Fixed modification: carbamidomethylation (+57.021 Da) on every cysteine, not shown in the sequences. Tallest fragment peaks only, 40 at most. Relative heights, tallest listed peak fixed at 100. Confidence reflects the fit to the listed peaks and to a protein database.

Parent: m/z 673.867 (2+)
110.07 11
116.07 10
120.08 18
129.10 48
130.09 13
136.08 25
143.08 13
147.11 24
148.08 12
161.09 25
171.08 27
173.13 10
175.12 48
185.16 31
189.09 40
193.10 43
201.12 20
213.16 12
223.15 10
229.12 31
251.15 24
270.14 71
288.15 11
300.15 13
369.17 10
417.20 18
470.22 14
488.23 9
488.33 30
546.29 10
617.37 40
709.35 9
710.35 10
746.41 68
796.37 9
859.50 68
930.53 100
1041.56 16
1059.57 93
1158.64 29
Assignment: STVEALEEGKKR
Confidence in the match: 0.99
PTMs: none
Elemental formula: C56H99N17O21
Theoretical neutral mass: 1345.7201 Da
Protein match: Myosin-11 (MYH11, P35749)
Protein positions: 1385-1396
Protein's organism: Homo sapiens
Neutral mass: 1345.719 Da
Order taken from the database: S1-T2, G9-K11
Ions assigned:
175.12,y_1
488.33,y_4
617.37,y_5
746.41,y_6
859.50,y_7
930.53,y_8
1059.57,y_9
1158.64,y_10
189.09,b_2
288.15,b_3
417.20,b_4
488.23,b_5
1041.56,y_9-H2O
171.08,b_2-H2O
270.14,b_3-H2O
470.22,b_5-H2O
161.09,a_2
173.13,TV-CO internal
201.12,TV internal
229.12,VE internal
300.15,VEA internal

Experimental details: The sample comes from Homo sapiens. Conditions of this sample: clinical group: histologically normal; time: adult; material: rectum; extract: basic reversed-phase peptide fractionation; method: basic reversed-phase fractionation, LTQ Orbitrap Elite; fraction: 11. Acquired with HCD fragmentation.